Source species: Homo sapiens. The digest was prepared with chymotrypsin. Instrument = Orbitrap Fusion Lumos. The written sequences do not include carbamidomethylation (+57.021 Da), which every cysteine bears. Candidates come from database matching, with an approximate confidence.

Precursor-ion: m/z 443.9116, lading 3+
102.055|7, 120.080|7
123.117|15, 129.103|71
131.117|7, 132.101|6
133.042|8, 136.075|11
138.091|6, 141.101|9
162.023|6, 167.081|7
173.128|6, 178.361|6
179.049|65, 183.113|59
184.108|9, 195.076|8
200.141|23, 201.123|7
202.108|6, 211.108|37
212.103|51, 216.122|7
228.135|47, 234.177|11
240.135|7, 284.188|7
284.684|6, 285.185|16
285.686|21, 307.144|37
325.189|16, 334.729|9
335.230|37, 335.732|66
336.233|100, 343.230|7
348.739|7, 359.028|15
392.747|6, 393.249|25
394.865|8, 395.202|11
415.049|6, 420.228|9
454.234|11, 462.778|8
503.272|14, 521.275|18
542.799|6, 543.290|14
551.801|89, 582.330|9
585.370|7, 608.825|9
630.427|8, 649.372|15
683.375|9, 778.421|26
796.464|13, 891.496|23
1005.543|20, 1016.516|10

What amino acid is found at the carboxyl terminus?
It is cysteine (C).

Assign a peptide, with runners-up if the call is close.
LNPNLEKTIKC
Conf.: 99%

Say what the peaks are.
{"179.049": "y1", "307.144": "y2", "420.228": "y3", "521.275": "y4", "649.372": "y5", "778.421": "y6", "891.496": "y7", "1005.543": "y8", "503.272": "y8++", "551.801": "y9++", "608.825": "y10++", "228.135": "b2", "325.189": "b3", "542.799": "y9-H2O++", "543.290": "y9-NH3++", "211.108": "b2-NH3", "200.141": "a2", "454.234": "int PNLE", "582.330": "int PNLEK", "683.375": "int PNLEKT", "102.055": "immonium E", "133.042": "immonium C(cam)"}

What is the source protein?
Lysozyme-like protein 4 (LYZL4, Q96KX0), residues 100 to 110.